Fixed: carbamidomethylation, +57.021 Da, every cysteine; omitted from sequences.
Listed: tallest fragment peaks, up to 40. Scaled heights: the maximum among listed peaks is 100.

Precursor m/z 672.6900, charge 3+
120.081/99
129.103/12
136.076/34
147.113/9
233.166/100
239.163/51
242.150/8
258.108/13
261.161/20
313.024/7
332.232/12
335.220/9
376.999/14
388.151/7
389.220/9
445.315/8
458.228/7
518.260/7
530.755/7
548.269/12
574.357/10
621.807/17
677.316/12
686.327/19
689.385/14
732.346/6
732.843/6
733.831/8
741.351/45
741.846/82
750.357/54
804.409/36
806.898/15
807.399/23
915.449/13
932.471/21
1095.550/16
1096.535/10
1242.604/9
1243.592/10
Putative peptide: KKFLQEFYQDDELGKK
Reliability: almost certain, 99%
Alternative assignments: none
Error: +5.8 ppm
Bonds covered: 13 of 15
Taxon: Homo sapiens
Observed mass: 2015.048 Da
Order taken from the database: G14-K15
Labelled peaks: {"233.166": "FL-CO internal", "120.081": "imm. F", "741.846": "y12-NH3^2+", "750.357": "y12^2+", "741.351": "y12-H2O^2+", "804.409": "y7", "136.076": "imm. Y", "807.399": "y13^2+ iso1", "932.471": "y8", "261.161": "FL internal", "686.327": "y11^2+", "621.807": "y10^2+", "806.898": "y13^2+", "689.385": "y6", "258.108": "QE internal", "915.449": "y8-NH3", "677.316": "y11-H2O^2+", "548.269": "y9^2+", "332.232": "y3", "129.103": "b2^2+", "574.357": "y5", "1242.604": "y10", "147.113": "y1", "389.220": "FLQ internal", "242.150": "LQ internal", "445.315": "y4", "458.228": "y8-NH3^2+", "518.260": "FLQE internal"}

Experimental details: Sample species: Homo sapiens. Note that fragmentation was by HCD.